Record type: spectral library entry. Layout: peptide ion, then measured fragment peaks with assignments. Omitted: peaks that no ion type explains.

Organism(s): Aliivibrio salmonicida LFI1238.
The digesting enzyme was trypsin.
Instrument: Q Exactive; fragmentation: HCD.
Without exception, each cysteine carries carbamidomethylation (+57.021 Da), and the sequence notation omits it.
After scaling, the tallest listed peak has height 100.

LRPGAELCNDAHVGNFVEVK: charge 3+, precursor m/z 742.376
181.109 7 int(AH-CO)
209.103 23 int(AH)
209.140 12 int(HV-CO)
226.119 7 int(PGA)
228.171 12 y2-H2O
229.118 8 int(VE)
237.135 12 int(HV)
246.181 89 y2
253.166 90 b2-NH3
270.193 52 b2
308.172 7 int(AHV)
319.140 11 int(GNF)
355.161 10 int(PGAE)
357.213 36 y3-H2O
375.224 22 y3
390.108 8 int(CND)
418.209 13 int(VGNF)
449.234 7 b8^2
474.293 10 y4
514.781 28 y9^2
550.298 15 y10^2
563.769 9 b10^2
624.347 31 b6
667.817 76 b12^2
717.350 28 b13^2
736.704 15 precursor-NH3^3
737.430 22 b7
745.861 15 b14^2
792.425 76 y7
802.884 64 b15^2
876.418 66 b16^2
891.493 47 y8
897.462 8 b8
917.445 8 b17-NH3^2
925.952 23 b17^2
978.465 11 y18^2
981.959 7 b18-NH3^2
982.465 12 b18-NH3^2 M+1
990.474 59 b18^2
1028.550 22 y9
1040.006 8 b19^2
1126.531 100 b10
1169.578 9 a11
1197.569 88 b11
1334.631 13 b12
Assignment confidence: 99%